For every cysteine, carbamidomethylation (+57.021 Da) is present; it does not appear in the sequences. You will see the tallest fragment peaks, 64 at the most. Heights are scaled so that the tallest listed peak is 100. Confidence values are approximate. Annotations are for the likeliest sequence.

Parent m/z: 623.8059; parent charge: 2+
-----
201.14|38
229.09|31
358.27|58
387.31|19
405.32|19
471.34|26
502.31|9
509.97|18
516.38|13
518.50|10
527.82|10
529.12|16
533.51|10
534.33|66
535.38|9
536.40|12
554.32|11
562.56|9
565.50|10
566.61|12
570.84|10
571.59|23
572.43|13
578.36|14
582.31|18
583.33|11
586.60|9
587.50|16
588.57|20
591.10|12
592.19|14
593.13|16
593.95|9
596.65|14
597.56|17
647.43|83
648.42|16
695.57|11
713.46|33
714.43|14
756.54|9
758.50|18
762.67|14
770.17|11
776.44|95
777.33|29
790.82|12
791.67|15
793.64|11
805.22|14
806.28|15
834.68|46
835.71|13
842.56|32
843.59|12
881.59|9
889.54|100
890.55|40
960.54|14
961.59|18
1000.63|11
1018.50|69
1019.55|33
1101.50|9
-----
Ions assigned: y3+ +EEK 405.32; y4+ +E 534.33; y5+ +L 647.43; y6+ +E 776.44; y7+ +L 889.54; y8+ +E 1018.50; y8++ 509.97; y9++ +L 566.61; b2+ +DL 229.09; b3+ +E 358.27; b4+ +L 471.34; b6+ +EL 713.46; b7+ +E 842.56; y3-H2O+ 387.31; b5-H2O+ 582.31; a2+ 201.14; y4+ iso1 535.38; y5+ iso1 648.42; b6+ iso1 714.43; y6+ iso1 777.33; b7+ iso1 843.59; y7+ iso1 890.55; y8+ iso1 1019.55
Possible peptides:
- DLELELEEEK - near certain
Modified residues: none
Elemental formula: C53H87N11O23
Explained intensity: 61%
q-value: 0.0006
Protein: Paramyosin, long form (Prm, P35415)
Taxon: Drosophila melanogaster
Neutral mass: 1245.597 Da

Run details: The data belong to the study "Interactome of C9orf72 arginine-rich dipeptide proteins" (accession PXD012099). The sample was sourced from Drosophila melanogaster. Conditions of this sample: material: brain (adult neurons); genotype: elavGS-driven polyPR (90-100 repeats) with GSTAP tag; treatment: bait: polyPR; extract: tandem affinity purification (GSTAP). Proteins were digested with trypsin. Data were collected with CID fragmentation on LTQ Orbitrap Velos. Low-resolution MS/MS; allow 0.5 m/z on fragment masses.